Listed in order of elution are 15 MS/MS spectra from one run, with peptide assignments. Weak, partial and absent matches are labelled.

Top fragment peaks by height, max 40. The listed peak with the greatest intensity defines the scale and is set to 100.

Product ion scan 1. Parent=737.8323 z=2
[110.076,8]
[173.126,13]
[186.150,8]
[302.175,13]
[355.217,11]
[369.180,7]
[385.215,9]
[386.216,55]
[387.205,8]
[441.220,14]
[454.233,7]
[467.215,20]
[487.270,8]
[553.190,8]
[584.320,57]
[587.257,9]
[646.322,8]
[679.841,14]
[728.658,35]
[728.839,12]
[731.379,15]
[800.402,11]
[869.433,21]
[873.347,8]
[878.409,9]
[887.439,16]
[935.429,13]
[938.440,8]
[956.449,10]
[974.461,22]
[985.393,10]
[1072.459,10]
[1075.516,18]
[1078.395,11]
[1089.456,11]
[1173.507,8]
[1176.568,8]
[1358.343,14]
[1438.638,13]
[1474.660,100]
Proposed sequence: SLTTSSS[Phospho]FPTPGGR
Match confidence: possible
Could also be: SLTTSS[Phospho]SFPTPGGR (unlikely)
Localization is not certain.
Neutral mass: 1473.650 Da
Ions assigned, assuming the first: {"y(4)": 386.216, "y(5)": 487.270, "y(6)": 584.320, "y(7)": 731.379, "y(10)": 1072.459, "y(11)": 1173.507, "y(11)++": 587.257, "b(3)": 302.175, "b(10)": 1089.456, "y(8)-H3PO4": 800.402, "y(9)-H3PO4": 887.439, "y(11)-H3PO4": 1075.516, "y(12)-H3PO4": 1176.568, "b(4)-H2O": 385.215, "b(7)-H3PO4": 646.322, "b(8)-H2O": 873.347, "a(2)": 173.126, "parent-H2O++": 728.839}

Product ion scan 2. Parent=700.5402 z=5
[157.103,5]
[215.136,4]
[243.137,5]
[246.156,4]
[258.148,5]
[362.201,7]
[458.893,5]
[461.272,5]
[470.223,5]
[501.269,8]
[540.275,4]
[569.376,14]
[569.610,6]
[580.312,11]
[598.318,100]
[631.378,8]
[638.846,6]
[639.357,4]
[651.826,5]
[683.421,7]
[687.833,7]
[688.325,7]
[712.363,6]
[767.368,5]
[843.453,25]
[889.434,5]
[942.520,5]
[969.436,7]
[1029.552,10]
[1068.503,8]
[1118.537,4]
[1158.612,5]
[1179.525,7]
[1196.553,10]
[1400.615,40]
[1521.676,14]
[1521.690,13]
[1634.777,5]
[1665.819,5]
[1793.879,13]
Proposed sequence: RPLKPSRS[Phospho]DAADM[Oxidation]LAQVESNHTVVSDPPEQK
Match confidence: unlikely
Could also be: RPLKPS[Phospho]RSDAADM[Oxidation]LAQVESNHTVVSDPPEQK (unlikely)
Localization is not certain.
Neutral mass: 3497.665 Da
Ions assigned, assuming the first: {"y(4)": 501.269, "y(5)": 598.318, "y(15)": 1665.819, "y(16)": 1793.879, "b(12)++": 687.833, "b(12)+++": 458.893, "b(13)": 1521.690, "b(14)": 1634.777, "y(2)-NH3": 258.148, "y(5)-H2O": 580.312, "b(12)-H3PO4++": 638.846, "b(13)-H3PO4++": 712.363}

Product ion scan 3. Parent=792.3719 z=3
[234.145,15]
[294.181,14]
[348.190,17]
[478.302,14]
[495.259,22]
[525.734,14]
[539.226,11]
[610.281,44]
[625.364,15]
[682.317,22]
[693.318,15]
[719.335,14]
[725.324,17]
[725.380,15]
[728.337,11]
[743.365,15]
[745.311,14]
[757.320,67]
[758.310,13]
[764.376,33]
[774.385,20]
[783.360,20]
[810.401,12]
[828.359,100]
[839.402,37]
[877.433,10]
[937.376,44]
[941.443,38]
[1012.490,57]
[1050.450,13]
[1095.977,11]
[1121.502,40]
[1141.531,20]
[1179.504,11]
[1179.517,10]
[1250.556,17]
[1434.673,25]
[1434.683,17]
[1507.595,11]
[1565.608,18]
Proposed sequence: LAPPVFGSS[Phospho]ANLEALAM[Oxidation]DFNSK
Match confidence: possible
Could also be: LAPPVFGS[Phospho]SANLEALAM[Oxidation]DFNSK (possible)
Localization is not certain.
Neutral mass: 2374.094 Da
Ions assigned, assuming the first: {"y(2)": 234.145, "y(3)": 348.190, "y(4)": 495.259, "y(5)": 610.281, "y(6)": 757.320, "y(7)": 828.359, "y(8)": 941.443, "y(9)": 1012.490, "y(10)": 1141.531, "y(20)++": 1095.977, "b(5)": 478.302, "b(6)": 625.364, "b(11)": 1121.502, "b(14)": 1434.673, "y(6)-CH4SO": 693.318, "int. PPV": 294.181}

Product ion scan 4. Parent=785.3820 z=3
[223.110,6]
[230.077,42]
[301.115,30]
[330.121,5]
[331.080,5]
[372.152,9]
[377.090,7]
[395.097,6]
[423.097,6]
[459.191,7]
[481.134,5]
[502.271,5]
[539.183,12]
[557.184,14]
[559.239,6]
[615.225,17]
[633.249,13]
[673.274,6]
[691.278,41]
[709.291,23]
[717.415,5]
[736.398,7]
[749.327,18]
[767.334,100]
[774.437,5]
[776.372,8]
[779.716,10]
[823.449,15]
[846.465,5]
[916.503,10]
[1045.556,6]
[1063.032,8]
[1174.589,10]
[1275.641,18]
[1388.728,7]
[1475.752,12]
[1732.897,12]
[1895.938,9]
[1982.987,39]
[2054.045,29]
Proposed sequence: DNAASYSGISLTEEAQAEEIKK
Match confidence: confident
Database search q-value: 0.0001; Neutral mass: 2353.124 Da
Ions assigned: {"y(6)": 717.415, "y(8)": 916.503, "y(9)": 1045.556, "y(10)": 1174.589, "y(11)": 1275.641, "y(12)": 1388.728, "y(13)": 1475.752, "y(15)++": 823.449, "y(16)": 1732.897, "y(17)": 1895.938, "y(18)": 1982.987, "y(19)": 2054.045, "y(20)++": 1063.032, "b(2)": 230.077, "b(3)": 301.115, "b(4)": 372.152, "b(5)": 459.191, "b(7)": 709.291, "b(7)-H2O": 691.278, "parent-NH3+++": 779.716}

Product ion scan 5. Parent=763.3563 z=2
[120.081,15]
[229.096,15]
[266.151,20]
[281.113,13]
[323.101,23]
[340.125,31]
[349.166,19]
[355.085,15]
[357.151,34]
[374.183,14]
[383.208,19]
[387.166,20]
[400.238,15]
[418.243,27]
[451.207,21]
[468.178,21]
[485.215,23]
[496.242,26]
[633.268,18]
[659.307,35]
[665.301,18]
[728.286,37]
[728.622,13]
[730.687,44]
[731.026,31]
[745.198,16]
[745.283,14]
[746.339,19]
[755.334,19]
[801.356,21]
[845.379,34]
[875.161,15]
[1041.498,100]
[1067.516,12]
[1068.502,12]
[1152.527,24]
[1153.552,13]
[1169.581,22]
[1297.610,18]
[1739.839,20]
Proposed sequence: NNQQPVWYFSDK
Match confidence: confident
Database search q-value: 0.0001; Neutral mass: 1524.698 Da
Ions assigned: {"y(3)": 349.166, "y(4)": 496.242, "y(5)": 659.307, "y(6)": 845.379, "y(8)": 1041.498, "y(9)": 1169.581, "y(10)": 1297.610, "b(2)": 229.096, "b(3)": 357.151, "b(4)": 485.215, "y(9)-NH3": 1152.527, "b(3)-NH3": 340.125, "b(4)-NH3": 468.178, "int. PVW": 383.208, "immonium F": 120.081}

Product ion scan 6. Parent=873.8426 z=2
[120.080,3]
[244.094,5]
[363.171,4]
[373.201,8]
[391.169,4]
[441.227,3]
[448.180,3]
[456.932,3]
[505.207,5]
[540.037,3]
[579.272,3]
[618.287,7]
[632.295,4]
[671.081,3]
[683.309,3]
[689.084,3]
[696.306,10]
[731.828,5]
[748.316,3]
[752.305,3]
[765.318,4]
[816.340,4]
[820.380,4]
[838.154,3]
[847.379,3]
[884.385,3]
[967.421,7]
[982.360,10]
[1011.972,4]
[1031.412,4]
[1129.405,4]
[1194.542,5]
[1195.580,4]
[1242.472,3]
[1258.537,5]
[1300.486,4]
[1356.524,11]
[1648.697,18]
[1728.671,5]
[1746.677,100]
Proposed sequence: DAGFGGLM[Oxidation]STAS[Phospho]DM[Oxidation]FK
Match confidence: probable
Could also be: DAGFGGLM[Oxidation]S[Phospho]TASDM[Oxidation]FK (unlikely); DAGFGGLM[Oxidation]ST[Phospho]ASDM[Oxidation]FK (unlikely)
Localization is not certain.
Neutral mass: 1745.671 Da
Ions assigned, assuming the first: {"y(8)": 982.360, "y(9)": 1129.405, "y(10)": 1242.472, "y(12)": 1356.524, "y(13)++": 752.305, "y(15)++": 816.340, "b(3)": 244.094, "b(5)": 448.180, "b(6)": 505.207, "b(7)": 618.287, "b(8)": 765.318, "y(6)-H3PO4": 696.306, "y(8)-H3PO4": 884.385, "y(9)-H3PO4": 1031.412, "y(12)-H3PO4": 1258.537, "y(14)-H3PO4++": 731.828, "parent": 1746.677, "immonium F": 120.080}

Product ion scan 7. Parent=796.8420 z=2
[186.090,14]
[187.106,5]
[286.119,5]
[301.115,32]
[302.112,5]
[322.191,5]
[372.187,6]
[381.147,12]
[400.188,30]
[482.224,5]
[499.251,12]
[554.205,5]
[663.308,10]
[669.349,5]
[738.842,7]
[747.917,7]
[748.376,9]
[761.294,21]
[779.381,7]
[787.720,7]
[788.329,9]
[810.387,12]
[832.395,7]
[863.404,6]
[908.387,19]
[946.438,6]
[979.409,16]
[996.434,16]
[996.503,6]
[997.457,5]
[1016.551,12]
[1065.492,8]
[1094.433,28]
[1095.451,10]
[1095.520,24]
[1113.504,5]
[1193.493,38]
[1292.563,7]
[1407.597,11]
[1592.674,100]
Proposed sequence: NADVVDAFNASS[Phospho]FR
Match confidence: possible
Could also be: NADVVDAFNAS[Phospho]SFR (unlikely)
Localization is not certain.
Neutral mass: 1591.669 Da
Ions assigned, assuming the first: {"y(2)": 322.191, "y(6)": 761.294, "y(8)": 979.409, "y(9)": 1094.433, "y(10)": 1193.493, "y(11)": 1292.563, "y(12)": 1407.597, "b(2)": 186.090, "b(3)": 301.115, "b(4)": 400.188, "b(5)": 499.251, "b(8)": 832.395, "b(9)": 946.438, "y(6)-H3PO4": 663.308, "y(7)-H3PO4": 810.387, "y(9)-H3PO4": 996.434, "y(10)-H3PO4": 1095.520, "b(5)-NH3": 482.224, "a(4)": 372.187, "parent-NH3++": 788.329, "parent": 1592.674}

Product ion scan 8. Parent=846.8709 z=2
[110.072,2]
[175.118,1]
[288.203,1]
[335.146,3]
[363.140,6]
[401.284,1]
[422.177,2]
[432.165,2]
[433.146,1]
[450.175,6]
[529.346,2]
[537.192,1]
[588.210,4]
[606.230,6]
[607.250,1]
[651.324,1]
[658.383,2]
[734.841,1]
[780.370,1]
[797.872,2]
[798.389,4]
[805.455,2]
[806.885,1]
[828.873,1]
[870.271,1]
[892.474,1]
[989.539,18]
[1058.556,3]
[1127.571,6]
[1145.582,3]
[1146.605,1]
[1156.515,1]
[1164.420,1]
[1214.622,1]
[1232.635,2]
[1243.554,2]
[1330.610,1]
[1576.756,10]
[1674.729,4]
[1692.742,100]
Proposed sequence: [Gln->pyro-Glu]-QNHSSS[Phospho]PSFEQLIR
Match confidence: probable
Could also be: [Gln->pyro-Glu]-QNHSS[Phospho]SPSFEQLIR (unlikely)
Localization is not certain.
Neutral mass: 1691.727 Da
Ions assigned, assuming the first: {"y(1)": 175.118, "y(2)": 288.203, "y(3)": 401.284, "y(4)": 529.346, "y(5)": 658.383, "y(6)": 805.455, "y(7)": 892.474, "y(8)": 989.539, "y(10)": 1243.554, "y(11)": 1330.610, "b(3)": 363.140, "b(4)": 450.175, "b(10)": 1164.420, "y(9)-H3PO4": 1058.556, "y(10)-H3PO4": 1145.582, "y(11)-H3PO4": 1232.635, "b(4)-H2O": 432.165, "b(4)-NH3": 433.146, "b(6)-H3PO4": 606.230, "b(8)-H2O": 870.271, "a(3)": 335.146, "a(4)": 422.177, "parent-H3PO4++": 797.872, "parent": 1692.742, "immonium H": 110.072}

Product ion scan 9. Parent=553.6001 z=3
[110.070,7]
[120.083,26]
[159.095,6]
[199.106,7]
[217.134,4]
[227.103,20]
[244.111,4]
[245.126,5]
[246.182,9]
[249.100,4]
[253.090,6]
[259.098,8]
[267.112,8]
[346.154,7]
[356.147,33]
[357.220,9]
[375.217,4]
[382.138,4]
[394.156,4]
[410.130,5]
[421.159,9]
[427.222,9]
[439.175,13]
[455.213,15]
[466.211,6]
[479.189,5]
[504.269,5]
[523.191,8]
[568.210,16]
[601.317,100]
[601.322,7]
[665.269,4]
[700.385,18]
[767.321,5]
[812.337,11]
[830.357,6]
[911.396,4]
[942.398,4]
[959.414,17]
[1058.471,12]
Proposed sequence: WDHEPFFVPEEVK
Match confidence: confident
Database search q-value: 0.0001; Neutral mass: 1657.778 Da
Ions assigned: {"y(2)": 246.182, "y(3)": 375.217, "y(4)": 504.269, "y(5)": 601.317, "y(6)": 700.385, "b(3)": 439.175, "b(4)": 568.210, "b(5)": 665.269, "b(6)": 812.337, "b(7)": 959.414, "b(8)": 1058.471, "b(3)-H2O": 421.159, "a(1)": 159.095, "int. EP-CO": 199.106, "int. EP": 227.103, "int. PEE": 356.147, "int. DHE": 382.138, "int. VPEE": 455.213, "int. DHEP": 479.189, "immonium H": 110.070, "immonium F": 120.083}

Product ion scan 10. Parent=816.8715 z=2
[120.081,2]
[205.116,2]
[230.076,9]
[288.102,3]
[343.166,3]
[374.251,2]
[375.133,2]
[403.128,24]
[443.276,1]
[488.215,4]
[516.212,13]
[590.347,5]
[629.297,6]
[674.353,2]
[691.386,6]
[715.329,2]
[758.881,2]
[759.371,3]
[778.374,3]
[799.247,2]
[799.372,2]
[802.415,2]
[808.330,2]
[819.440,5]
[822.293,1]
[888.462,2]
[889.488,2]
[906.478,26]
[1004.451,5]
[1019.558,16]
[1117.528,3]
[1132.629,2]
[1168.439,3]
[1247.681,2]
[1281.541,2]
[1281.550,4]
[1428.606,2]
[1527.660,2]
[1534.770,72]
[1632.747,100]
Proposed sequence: [Acetyl]-MNDLLSQTFS[Phospho]ARK
Match confidence: probable
Neutral mass: 1631.728 Da
Ions assigned: {"y(3)": 374.251, "y(8)": 1004.451, "y(9)": 1117.528, "b(2)": 288.102, "b(3)": 403.128, "b(4)": 516.212, "b(5)": 629.297, "y(4)-H3PO4": 443.276, "y(5)-H3PO4": 590.347, "y(6)-H3PO4": 691.386, "y(7)-H3PO4": 819.440, "y(8)-H3PO4": 906.478, "y(9)-H3PO4": 1019.558, "y(11)-H3PO4": 1247.681, "a(3)": 375.133, "a(4)": 488.215, "parent": 1632.747, "immonium F": 120.081}

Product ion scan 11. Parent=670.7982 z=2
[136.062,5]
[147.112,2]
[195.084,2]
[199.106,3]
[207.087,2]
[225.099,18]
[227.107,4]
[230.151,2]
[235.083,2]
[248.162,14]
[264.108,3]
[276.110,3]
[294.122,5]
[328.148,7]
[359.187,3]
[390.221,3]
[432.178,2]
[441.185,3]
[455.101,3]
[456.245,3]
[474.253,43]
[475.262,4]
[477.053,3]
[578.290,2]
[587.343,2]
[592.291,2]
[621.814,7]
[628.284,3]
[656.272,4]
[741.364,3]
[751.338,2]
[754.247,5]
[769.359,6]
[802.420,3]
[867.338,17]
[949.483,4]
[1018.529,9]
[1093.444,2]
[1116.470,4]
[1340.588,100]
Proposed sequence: SHS[Phospho]FSGAIPETK
Match confidence: confident
Neutral mass: 1339.582 Da
Ions assigned: {"y(1)": 147.112, "y(2)": 248.162, "y(4)": 474.253, "y(5)": 587.343, "y(8)": 802.420, "y(9)": 949.483, "y(9)++": 475.262, "b(2)": 225.099, "b(7)": 754.247, "b(8)": 867.338, "b(10)": 1093.444, "y(2)-H2O": 230.151, "y(3)-H2O": 359.187, "y(4)-H2O": 456.245, "y(10)-H3PO4": 1018.529, "y(11)-H3PO4++": 578.290, "b(2)-H2O": 207.087, "b(3)-H3PO4": 294.122, "b(4)-H3PO4": 441.185, "b(7)-H3PO4": 656.272, "b(8)-H3PO4": 769.359, "parent-H3PO4++": 621.814, "parent": 1340.588, "int. PET": 328.148}

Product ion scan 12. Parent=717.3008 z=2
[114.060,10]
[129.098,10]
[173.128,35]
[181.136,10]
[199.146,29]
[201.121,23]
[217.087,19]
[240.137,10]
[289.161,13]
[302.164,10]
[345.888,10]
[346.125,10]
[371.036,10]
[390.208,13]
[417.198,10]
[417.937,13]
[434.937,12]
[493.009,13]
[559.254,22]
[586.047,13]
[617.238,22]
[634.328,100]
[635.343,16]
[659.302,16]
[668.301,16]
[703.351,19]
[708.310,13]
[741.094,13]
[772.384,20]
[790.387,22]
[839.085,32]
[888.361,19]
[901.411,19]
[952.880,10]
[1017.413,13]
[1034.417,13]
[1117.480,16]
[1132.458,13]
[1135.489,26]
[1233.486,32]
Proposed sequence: SITDESS[Phospho]PTFNR
Match confidence: confident
Neutral mass: 1432.587 Da
Ions assigned: {"y(2)": 289.161, "y(5)": 634.328, "y(7)": 888.361, "y(8)": 1017.413, "y(10)": 1233.486, "y(10)++": 617.238, "b(2)": 201.121, "b(4)": 417.198, "y(6)-H3PO4": 703.351, "y(7)-H3PO4": 790.387, "y(10)-H3PO4": 1135.489, "a(2)": 173.128, "parent-H3PO4++": 668.301, "int. TDE": 346.125}

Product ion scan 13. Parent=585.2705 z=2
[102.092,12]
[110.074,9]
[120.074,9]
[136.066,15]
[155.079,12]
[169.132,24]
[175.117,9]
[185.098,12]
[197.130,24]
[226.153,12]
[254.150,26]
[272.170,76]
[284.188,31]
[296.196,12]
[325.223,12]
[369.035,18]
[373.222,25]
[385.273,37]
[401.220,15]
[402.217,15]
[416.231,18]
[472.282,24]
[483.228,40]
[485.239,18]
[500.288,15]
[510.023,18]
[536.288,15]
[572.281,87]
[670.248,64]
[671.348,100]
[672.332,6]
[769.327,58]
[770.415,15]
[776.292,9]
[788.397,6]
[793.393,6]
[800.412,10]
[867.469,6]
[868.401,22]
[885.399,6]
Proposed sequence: FGPVVSSGS[Phospho]PR
Match confidence: possible
Could also be: FGPVVSS[Phospho]GSPR (possible)
Localization is not certain.
Neutral mass: 1168.526 Da
Ions assigned, assuming the first: {"y(1)": 175.117, "y(2)": 272.170, "y(6)": 670.248, "y(7)": 769.327, "y(8)": 868.401, "y(9)++": 483.228, "b(4)": 401.220, "b(5)": 500.288, "y(5)-H3PO4": 485.239, "y(6)-H3PO4": 572.281, "y(7)-H3PO4": 671.348, "y(8)-H3PO4": 770.415, "y(9)-H3PO4": 867.469, "a(4)": 373.222, "parent-H3PO4++": 536.288, "int. PV": 197.130, "int. GPV": 254.150, "int. PVV": 296.196}

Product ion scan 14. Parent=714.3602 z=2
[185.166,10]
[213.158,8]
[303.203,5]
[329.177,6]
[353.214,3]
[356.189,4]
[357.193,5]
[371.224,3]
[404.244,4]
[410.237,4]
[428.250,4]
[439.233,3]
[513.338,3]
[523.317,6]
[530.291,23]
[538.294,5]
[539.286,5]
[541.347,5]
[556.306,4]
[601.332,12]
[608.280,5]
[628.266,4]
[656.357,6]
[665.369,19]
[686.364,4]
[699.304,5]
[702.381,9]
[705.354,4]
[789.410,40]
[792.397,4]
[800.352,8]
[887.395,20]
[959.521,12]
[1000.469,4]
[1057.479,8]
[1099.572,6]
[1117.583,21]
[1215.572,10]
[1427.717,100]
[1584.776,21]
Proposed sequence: LVGTGISTAGS[Phospho]TGVK
Match confidence: probable
Could also be: LVGTGISTAGST[Phospho]GVK (unlikely)
Localization is not certain.
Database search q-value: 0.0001; Neutral mass: 1426.706 Da
Ions assigned, assuming the first: {"y(3)": 303.203, "y(4)": 404.244, "y(6)": 628.266, "y(7)": 699.304, "y(8)": 800.352, "y(9)": 887.395, "y(10)": 1000.469, "y(11)": 1057.479, "y(13)": 1215.572, "y(13)++": 608.280, "b(2)": 213.158, "b(4)": 371.224, "b(5)": 428.250, "y(6)-H3PO4": 530.291, "y(7)-H3PO4": 601.332, "y(8)-H3PO4": 702.381, "y(9)-H3PO4": 789.410, "y(11)-H3PO4": 959.521, "y(13)-H3PO4": 1117.583, "b(4)-H2O": 353.214, "b(5)-H2O": 410.237, "b(6)-H2O": 523.317, "a(2)": 185.166, "parent-H3PO4++": 665.369, "parent-H2O++": 705.354, "parent": 1427.717}

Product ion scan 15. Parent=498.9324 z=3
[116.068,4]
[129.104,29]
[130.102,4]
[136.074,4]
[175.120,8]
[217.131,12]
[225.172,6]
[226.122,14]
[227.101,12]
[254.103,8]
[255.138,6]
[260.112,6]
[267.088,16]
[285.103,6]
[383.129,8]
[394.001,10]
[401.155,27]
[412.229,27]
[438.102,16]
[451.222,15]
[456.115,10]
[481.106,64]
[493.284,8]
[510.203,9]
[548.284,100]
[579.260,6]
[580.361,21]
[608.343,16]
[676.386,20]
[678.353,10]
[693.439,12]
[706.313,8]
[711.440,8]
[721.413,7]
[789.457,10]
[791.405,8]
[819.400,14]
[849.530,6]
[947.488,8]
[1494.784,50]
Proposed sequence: VSRS[Phospho]PVIKPFER
Match confidence: probable
Could also be: VS[Phospho]RSPVIKPFER (unlikely)
Localization is not certain.
Neutral mass: 1493.775 Da
Ions assigned, assuming the first: {"y(1)": 175.120, "y(3)": 451.222, "y(3)++": 226.122, "y(4)": 548.284, "y(5)": 676.386, "y(6)": 789.457, "b(4)": 510.203, "b(7)": 819.400, "b(4)-H3PO4": 412.229, "b(6)-H3PO4": 608.343, "b(8)-H3PO4": 849.530, "parent": 1494.784}

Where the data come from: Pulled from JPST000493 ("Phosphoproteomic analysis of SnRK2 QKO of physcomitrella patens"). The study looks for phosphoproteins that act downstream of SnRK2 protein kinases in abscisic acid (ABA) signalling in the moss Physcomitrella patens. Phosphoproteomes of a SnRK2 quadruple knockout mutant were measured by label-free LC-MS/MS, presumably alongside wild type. The sample: organism: Physcomitrella patens. The proteins underwent trypsin digestion. Acquisition instrument: TripleTOF 5600.